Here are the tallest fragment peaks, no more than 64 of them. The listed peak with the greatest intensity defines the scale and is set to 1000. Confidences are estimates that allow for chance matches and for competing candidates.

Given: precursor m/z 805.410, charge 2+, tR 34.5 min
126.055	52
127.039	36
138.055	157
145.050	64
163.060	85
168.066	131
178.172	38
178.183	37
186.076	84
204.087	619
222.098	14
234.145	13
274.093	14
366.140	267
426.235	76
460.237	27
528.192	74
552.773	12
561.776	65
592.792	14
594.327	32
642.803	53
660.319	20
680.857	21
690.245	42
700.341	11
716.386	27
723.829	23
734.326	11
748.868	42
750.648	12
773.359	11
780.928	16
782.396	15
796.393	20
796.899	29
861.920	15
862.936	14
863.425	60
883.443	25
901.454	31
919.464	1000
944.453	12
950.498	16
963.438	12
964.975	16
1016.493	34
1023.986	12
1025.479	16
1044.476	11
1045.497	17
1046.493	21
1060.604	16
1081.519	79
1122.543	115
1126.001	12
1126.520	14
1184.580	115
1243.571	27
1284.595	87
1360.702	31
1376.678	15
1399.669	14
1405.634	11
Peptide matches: {"IPSQPAPSTAPAEESK": "uncertain"}
Precursor neutral mass: 1608.805 Da
What each peak is: y12 at 1184.580, b4 at 426.235, y15++ at 748.868, y10 at 1016.493, b6 at 594.327, p-NH3++ at 796.899, y6 at 660.319, b10 at 950.498, b14 at 1376.678, y14 at 1399.669, y12++ at 592.792, y2 at 234.145, y14++ at 700.341

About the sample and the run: Digestion was done with trypsin. These are HCD spectra acquired on Orbitrap Fusion Lumos.